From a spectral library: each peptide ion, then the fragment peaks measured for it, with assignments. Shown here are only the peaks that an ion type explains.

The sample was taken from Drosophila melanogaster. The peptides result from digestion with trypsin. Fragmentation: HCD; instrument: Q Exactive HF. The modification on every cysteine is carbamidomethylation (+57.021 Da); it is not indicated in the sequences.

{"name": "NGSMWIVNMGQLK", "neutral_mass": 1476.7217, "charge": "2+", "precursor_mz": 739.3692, "mass": [104.05, 129.10, 130.09, 147.11, 159.09, 172.07, 186.09, 241.09, 242.08, 259.10, 260.20, 290.13, 317.13, 318.13, 372.13, 373.12, 431.17, 445.28, 558.21, 559.20, 576.22, 576.32, 673.34, 690.36, 789.43, 902.51, 1088.60, 1219.63], "I": [12, 12, 8, 17, 43, 44, 8, 100, 10, 41, 14, 10, 9, 16, 21, 8, 9, 39, 8, 14, 12, 27, 10, 64, 98, 81, 62, 19], "ion": ["M immonium", "y1-H2O", "y1-NH3", "y1", "W immonium", "b2", "internal-GQ", "b3-H2O", "b3-NH3", "b3", "y2", "internal-MW-CO", "internal-MGQ", "internal-MW", "b4-H2O", "b4-NH3", "internal-NMGQ", "y4", "b5-H2O", "b5-NH3", "b5", "y5", "y6-NH3", "y6", "y7", "y8", "y9", "y10"]}
Chance of being right: 0.99

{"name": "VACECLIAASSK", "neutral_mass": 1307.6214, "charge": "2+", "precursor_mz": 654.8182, "mass": [129.10, 130.09, 133.04, 143.12, 147.11, 171.11, 232.08, 234.15, 262.09, 274.12, 290.08, 321.18, 331.14, 361.12, 387.20, 392.21, 450.11, 460.18, 463.25, 560.76, 563.20, 569.77, 576.34, 689.42, 849.45, 960.48, 978.49, 1138.53, 1209.56], "I": [26, 15, 83, 61, 28, 41, 17, 27, 23, 11, 43, 43, 29, 10, 11, 35, 25, 6, 100, 17, 15, 17, 57, 42, 86, 5, 61, 34, 14], "ion": ["y1-H2O", "y1-NH3", "C(cam) immonium", "a2", "y1", "b2", "internal-AC", "y2", "internal-CE-CO", "internal-CL", "internal-CE", "y3", "b3", "internal-ACE", "internal-CLI", "y4", "internal-CEC", "b4", "y5", "y10-H2O^2+", "internal-CECL", "y10^2+", "y6", "y7", "y8", "y9-H2O", "y9", "y10", "y11"]}
Chance of being right: 0.99

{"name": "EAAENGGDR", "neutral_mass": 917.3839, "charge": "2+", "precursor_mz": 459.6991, "mass": [84.04, 102.06, 173.09, 175.12, 183.08, 201.09, 254.11, 347.17, 404.19, 501.20, 518.23, 630.25, 647.28, 718.31], "I": [25, 46, 61, 85, 28, 70, 6, 16, 75, 15, 100, 23, 26, 33], "ion": ["E-H2O immonium", "a1", "a2", "y1", "b2-H2O", "b2", "b3-H2O", "y3", "y4", "y5-NH3", "y5", "y6-NH3", "y6", "y7"]}
Chance of being right: 0.99

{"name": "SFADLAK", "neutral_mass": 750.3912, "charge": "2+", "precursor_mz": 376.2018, "mass": [60.05, 84.08, 86.10, 120.08, 129.10, 130.09, 147.11, 201.12, 207.11, 218.15, 229.12, 235.11, 300.15, 331.24, 446.26, 517.30], "I": [8, 15, 53, 100, 22, 12, 30, 19, 80, 13, 5, 7, 11, 10, 5, 17], "ion": ["a1", "K-NH3 immonium", "L/I immonium", "F immonium", "y1-H2O", "y1-NH3", "y1", "y2-NH3", "a2", "y2", "internal-DL", "b2", "internal-ADL", "y3", "y4", "y5"]}
Chance of being right: 0.99

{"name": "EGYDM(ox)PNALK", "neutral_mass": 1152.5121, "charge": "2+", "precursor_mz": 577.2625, "mass": [84.04, 84.08, 86.10, 101.11, 102.06, 129.10, 130.09, 136.08, 147.11, 169.06, 212.10, 260.20, 263.07, 279.10, 283.14, 331.23, 332.12, 396.22, 447.15, 542.33, 625.36, 689.36, 740.39, 804.39], "I": [9, 15, 26, 5, 7, 17, 14, 100, 24, 7, 6, 6, 7, 6, 14, 6, 9, 5, 20, 42, 6, 8, 10, 9], "ion": ["E-H2O immonium", "K-NH3 immonium", "L/I immonium", "K immonium", "a1", "y1-H2O", "y1-NH3", "Y immonium", "y1", "b2-H2O", "internal-PN", "y2", "internal-DM(ox)", "internal-YD", "internal-PNA", "y3", "b3-H2O", "internal-PNAL", "b4-H2O", "y5", "y6-CH4SO", "y6", "y7-CH4SO", "y7"]}
Chance of being right: 0.99